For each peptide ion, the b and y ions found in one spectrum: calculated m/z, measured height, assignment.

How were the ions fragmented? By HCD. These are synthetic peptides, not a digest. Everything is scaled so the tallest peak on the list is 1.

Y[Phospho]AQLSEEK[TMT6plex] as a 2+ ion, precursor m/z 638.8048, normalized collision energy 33
(315.074) 0.230 "b2"
(361.200) 0.020 "y4++"
(376.276) 0.280 "y1"
(443.133) 0.400 "b3"
(481.771) 0.040 "y6++"
(505.318) 0.300 "y2"
(517.290) 0.020 "y7++"
(556.217) 0.110 "b4"
(634.361) 0.320 "y3"
(721.393) 1.000 "y4"
(834.477) 0.440 "y5"
(962.536) 0.030 "y6"

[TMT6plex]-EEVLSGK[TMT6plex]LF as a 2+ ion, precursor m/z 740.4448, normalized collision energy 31
(359.213) 0.320 "b1"
(488.255) 0.540 "b2"
(587.324) 0.490 "b3"
(601.363) 0.750 "b7++"
(636.428) 0.090 "y3"
(657.905) 1.000 "b8++"
(693.450) 0.280 "y4"
(700.408) 0.430 "b4"
(780.482) 0.590 "y5"
(787.440) 0.250 "b5"
(844.461) 0.090 "b6"
(893.566) 0.570 "y6"
(992.634) 0.390 "y7"
(1121.677) 0.360 "y8"

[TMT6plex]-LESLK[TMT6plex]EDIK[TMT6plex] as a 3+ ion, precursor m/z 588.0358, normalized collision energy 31
(489.360) 0.600 "y2"
(637.374) 1.000 "b7++"
(645.905) 0.200 "y7++"
(710.427) 0.200 "y8++"

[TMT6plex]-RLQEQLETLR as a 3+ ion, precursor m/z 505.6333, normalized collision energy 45
(175.119) 1.000 "y1"
(193.639) 0.230 "b1++"
(250.181) 0.030 "b2++"
(288.203) 0.140 "y2"
(314.211) 0.080 "b3++"
(378.732) 0.330 "b4++"
(386.271) 0.070 "b1"
(389.251) 0.350 "y3"
(442.761) 0.770 "b5++"
(499.303) 0.110 "b6++"
(499.355) 0.250 "b2"
(518.293) 0.350 "y4"
(563.825) 0.280 "b7++"
(614.348) 0.050 "b8++"
(627.414) 0.040 "b3"
(631.377) 0.270 "y5"
(670.890) 0.020 "b9++"
(756.457) 0.150 "b4"
(759.436) 0.120 "y6"
(884.515) 0.150 "b5"
(888.479) 0.100 "y7"
(997.599) 0.030 "b6"
(1016.537) 0.050 "y8"
(1126.642) 0.040 "b7"
(1129.621) 0.060 "y9"

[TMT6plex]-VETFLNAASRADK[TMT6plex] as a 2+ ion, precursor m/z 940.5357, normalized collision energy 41
(329.239) 0.540 "b1"
(376.276) 1.000 "y1"
(458.281) 0.460 "b2"
(474.277) 0.040 "y7++"
(491.303) 0.080 "y2"
(559.329) 0.260 "b3"
(562.340) 0.120 "y3"
(706.397) 0.340 "b4"
(711.899) 0.040 "y11++"
(752.901) 0.110 "b12++"
(819.481) 0.170 "b5"
(876.510) 0.080 "y6"
(933.524) 0.150 "b6"
(1004.561) 0.100 "b7"
(1061.590) 0.080 "y8"
(1174.674) 0.060 "y9"
(1422.790) 0.070 "y11"
(1504.796) 0.070 "b12"
(1551.833) 0.050 "y12"

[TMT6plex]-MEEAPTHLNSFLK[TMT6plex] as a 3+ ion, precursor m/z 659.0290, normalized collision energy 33
(361.211) 0.040 "b1"
(376.276) 0.650 "y1"
(489.360) 0.450 "y2"
(490.253) 0.240 "b2"
(513.250) 1.000 "b7++"
(544.327) 0.220 "y7++"
(569.792) 0.380 "b8++"
(619.296) 0.240 "b3"
(636.428) 0.320 "y3"
(643.377) 0.080 "y9++"
(670.329) 0.160 "b10++"
(678.896) 0.070 "y10++"
(690.333) 0.440 "b4"
(723.460) 0.470 "y4"
(743.864) 0.040 "b11++"
(787.386) 0.060 "b5"
(800.406) 0.040 "b12++"
(837.503) 0.830 "y5"
(888.433) 0.660 "b6"
(950.587) 0.310 "y6"
(1025.492) 0.070 "b7"
(1087.646) 0.040 "y7"

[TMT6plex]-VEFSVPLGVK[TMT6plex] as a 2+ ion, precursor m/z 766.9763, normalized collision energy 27
(329.239) 0.450 "b1"
(371.755) 0.020 "y5++"
(376.276) 0.520 "y1"
(458.281) 0.450 "b2"
(475.344) 0.080 "y2"
(532.366) 0.220 "y3"
(605.350) 0.190 "b3"
(645.450) 0.040 "y4"
(692.382) 0.240 "b4"
(742.502) 1.000 "y5"
(791.450) 0.600 "b5"
(841.571) 0.060 "y6"
(888.503) 0.010 "b6"
(928.603) 0.080 "y7"
(1001.587) 0.040 "b7"
(1058.608) 0.020 "b8"
(1075.671) 0.080 "y8"
(1157.677) 0.040 "b9"
(1204.714) 0.050 "y9"

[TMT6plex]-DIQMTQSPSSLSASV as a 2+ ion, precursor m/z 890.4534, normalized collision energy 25
(205.118) 0.110 "y2"
(363.187) 0.060 "y4"
(458.281) 0.080 "b2"
(586.340) 0.100 "b3"
(717.380) 0.260 "b4"
(747.388) 0.230 "y8"
(818.428) 0.170 "b5"
(834.420) 0.170 "y9"
(946.487) 0.630 "b6"
(1033.519) 1.000 "b7"
(1217.603) 0.060 "b9"
(1304.635) 0.060 "b10"
(1417.719) 0.130 "b11"
(1504.751) 0.060 "b12"

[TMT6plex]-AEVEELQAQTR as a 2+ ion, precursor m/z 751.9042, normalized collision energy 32
(175.119) 0.660 "y1"
(276.167) 0.150 "y2"
(301.207) 0.660 "b1"
(404.225) 0.100 "y3"
(430.250) 1.000 "b2"
(475.262) 0.190 "y4"
(529.318) 0.400 "b3"
(603.321) 0.160 "y5"
(658.361) 0.480 "b4"
(716.405) 0.440 "y6"
(787.404) 0.750 "b5"
(845.448) 0.250 "y7"
(900.488) 0.330 "b6"
(974.490) 0.230 "y8"
(1028.546) 0.250 "b7"
(1073.559) 0.260 "y9"
(1099.583) 0.160 "b8"
(1202.601) 0.220 "y10"
(1227.642) 0.070 "b9"
(1328.690) 0.110 "b10"

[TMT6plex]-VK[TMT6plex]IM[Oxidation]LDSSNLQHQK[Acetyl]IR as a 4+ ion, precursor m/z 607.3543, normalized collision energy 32
(175.119) 0.200 "y1"
(288.203) 0.060 "y2"
(343.752) 0.090 "b2++"
(362.217) 0.410 "y5++"
(400.294) 0.070 "b3++"
(418.230) 0.050 "y10+++"
(458.309) 0.220 "y3"
(473.812) 0.130 "b4++"
(482.788) 0.080 "y7++"
(530.354) 0.070 "b5++"
(583.325) 0.060 "y9++"
(586.367) 0.740 "y4"
(587.867) 0.440 "b6++"
(614.350) 0.110 "b12+++"
(626.841) 0.110 "y10++"
(631.383) 0.120 "b7++"
(657.036) 0.080 "b13+++"
(674.899) 0.240 "b8++"
(713.738) 0.090 "b14+++"
(723.426) 0.990 "y5"
(731.921) 1.000 "b9++"
(788.463) 0.370 "b10++"
(851.485) 0.290 "y6"
(852.492) 0.400 "b11++"

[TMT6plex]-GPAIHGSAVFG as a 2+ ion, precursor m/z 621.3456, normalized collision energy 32
(223.108) 0.060 "y2"
(322.176) 0.020 "y3"
(353.216) 0.220 "b5++"
(381.727) 0.270 "b6++"
(425.243) 0.590 "b7++"
(455.282) 0.070 "b3"
(460.761) 1.000 "b8++"
(510.295) 0.460 "b9++"
(568.366) 0.340 "b4"
(583.830) 0.060 "b10++"
(674.326) 0.030 "y7"
(705.424) 0.130 "b5"
(762.446) 0.030 "b6"
(849.478) 0.030 "b7"
(920.515) 0.050 "b8"
(1019.584) 0.030 "b9"

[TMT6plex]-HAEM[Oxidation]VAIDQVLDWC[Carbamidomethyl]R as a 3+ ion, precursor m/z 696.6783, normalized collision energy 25
(175.119) 0.040 "y1"
(284.158) 0.030 "b3++"
(335.150) 0.060 "y2"
(357.676) 0.550 "b4++"
(367.229) 0.020 "b1"
(375.174) 0.010 "y5++"
(407.210) 0.730 "b5++"
(438.266) 0.010 "b2"
(442.729) 1.000 "b6++"
(488.737) 0.020 "y7++"
(499.271) 0.190 "b7++"
(521.229) 0.190 "y3"
(556.784) 0.340 "b8++"
(567.309) 0.050 "b3"
(620.813) 0.430 "b9++"
(636.256) 0.320 "y4"
(670.348) 0.270 "b10++"
(714.344) 0.090 "b4"
(749.340) 0.700 "y5"
(813.413) 0.110 "b5"
(848.408) 0.270 "y6"
(884.450) 0.260 "b6"
(976.467) 0.150 "y7"
(997.534) 0.100 "b7"
(1091.494) 0.450 "y8"
(1112.561) 0.090 "b8"
(1204.578) 0.250 "y9"
(1240.619) 0.040 "b9"
(1275.615) 0.090 "y10"

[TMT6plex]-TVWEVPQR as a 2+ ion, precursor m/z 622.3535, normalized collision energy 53
(175.119) 0.880 "y1"
(303.178) 0.070 "y2"
(331.218) 1.000 "b1"
(400.230) 0.300 "y3"
(430.286) 0.810 "b2"
(499.299) 0.180 "y4"
(616.366) 0.260 "b3"
(628.341) 0.030 "y5"
(745.408) 0.160 "b4"
(814.421) 0.010 "y6"

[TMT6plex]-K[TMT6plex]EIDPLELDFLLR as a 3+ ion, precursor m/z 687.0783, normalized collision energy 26
(175.119) 0.020 "y1"
(358.739) 0.030 "b2++"
(415.281) 0.030 "b3++"
(472.794) 1.000 "b4++"
(548.355) 0.090 "y4"
(558.327) 0.010 "y9++"
(577.863) 0.020 "b6++"
(642.384) 0.040 "b7++"
(663.382) 0.010 "y5"
(756.440) 0.170 "b9++"
(776.466) 0.020 "y6"
(829.974) 0.020 "b10++"
(886.516) 0.030 "b11++"
(905.509) 0.010 "y7"
(943.058) 0.010 "b12++"
(944.582) 0.010 "b4"
(1115.646) 0.370 "y9"
(1230.673) 0.010 "y10"